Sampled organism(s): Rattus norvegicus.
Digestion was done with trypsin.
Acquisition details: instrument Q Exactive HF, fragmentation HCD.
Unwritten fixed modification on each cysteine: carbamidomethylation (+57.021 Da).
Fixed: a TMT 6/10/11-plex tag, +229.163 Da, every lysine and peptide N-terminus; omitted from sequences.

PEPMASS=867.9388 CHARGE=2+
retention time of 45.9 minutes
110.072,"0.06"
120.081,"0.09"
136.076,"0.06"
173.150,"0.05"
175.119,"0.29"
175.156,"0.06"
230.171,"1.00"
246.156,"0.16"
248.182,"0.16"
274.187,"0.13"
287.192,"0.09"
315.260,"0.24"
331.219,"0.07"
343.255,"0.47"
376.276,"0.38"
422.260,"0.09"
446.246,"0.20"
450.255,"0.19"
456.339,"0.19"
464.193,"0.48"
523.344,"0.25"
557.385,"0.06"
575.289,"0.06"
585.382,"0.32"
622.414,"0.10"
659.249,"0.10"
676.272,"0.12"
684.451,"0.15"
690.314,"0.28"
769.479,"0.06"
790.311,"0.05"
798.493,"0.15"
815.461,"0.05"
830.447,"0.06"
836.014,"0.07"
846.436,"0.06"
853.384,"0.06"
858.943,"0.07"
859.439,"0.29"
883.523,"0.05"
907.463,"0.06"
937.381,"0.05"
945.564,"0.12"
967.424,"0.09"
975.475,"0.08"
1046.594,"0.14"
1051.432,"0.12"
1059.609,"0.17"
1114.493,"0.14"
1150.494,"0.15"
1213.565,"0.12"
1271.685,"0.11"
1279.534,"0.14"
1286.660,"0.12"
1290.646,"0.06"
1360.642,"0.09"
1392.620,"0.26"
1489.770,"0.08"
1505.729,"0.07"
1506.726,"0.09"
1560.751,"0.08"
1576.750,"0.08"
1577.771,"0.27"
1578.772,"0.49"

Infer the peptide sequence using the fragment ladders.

The uncharged mass of the precursor at m/z 867.9388 (2+) is 1733.863 Da.

Here is the y series, read from the C-terminus and starting from water plus a proton (19.018):
y1 175.119: +156.101 = R
y3 464.193: +289.074 = possibly C(+57.02) + E
y5 676.272: +212.079 = possibly D + P
y6 790.311: +114.039 = N
y7 937.381: +147.070 = F
y8 1051.432: +114.051 = N
y9 1150.494: +99.062 = V
y10 1279.534: +129.040 = E
y11 1392.620: +113.086 = L/I
Mass difference, last y ion to MH+: 342.25 = L/I with the terminal +229.16

b ladder, read from the N-terminal end, beginning with a proton (1.007):
b1 343.255: +342.248 = L/I with the terminal +229.16
b2 456.339: +113.084 = L/I
b3 585.382: +129.043 = E
b4 684.451: +99.069 = V
b5 798.493: +114.042 = N
b6 945.564: +147.071 = F
b7 1059.609: +114.045 = N
b9 1271.685: +212.076 = possibly D + P
b11 1560.751: +289.066 = possibly C(+57.02) + E
From the last b ion to the whole peptide (MH+, less water): 156.11 = R

Result: LLEVNFN<gap 212.076><gap 289.066>R, incomplete where a mass is shown. L is written for L/I.

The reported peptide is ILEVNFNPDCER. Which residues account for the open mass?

212.076 Da is PD, whose residues add up to 212.080.
289.066 Da is C[Carbamidomethyl]E, whose residues add up to 289.073.
Calculated mass 1733.861 Da; observed 1733.863 Da.

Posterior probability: 99%
Identified fragments:
230.171	tag ion
464.193	y3
343.255	b1
585.382	b3
175.119	y1
1392.620	y11
315.260	a1
456.339	b2
1059.609	b7
798.493	b5
684.451	b4
1150.494	y9
1279.534	y10
945.564	b6
676.272	y5
1051.432	y8
1271.685	b9
659.249	y5-NH3
120.081	imm F
1560.751	b11
858.943	p-H2O++
557.385	a3
937.381	y7
790.311	y6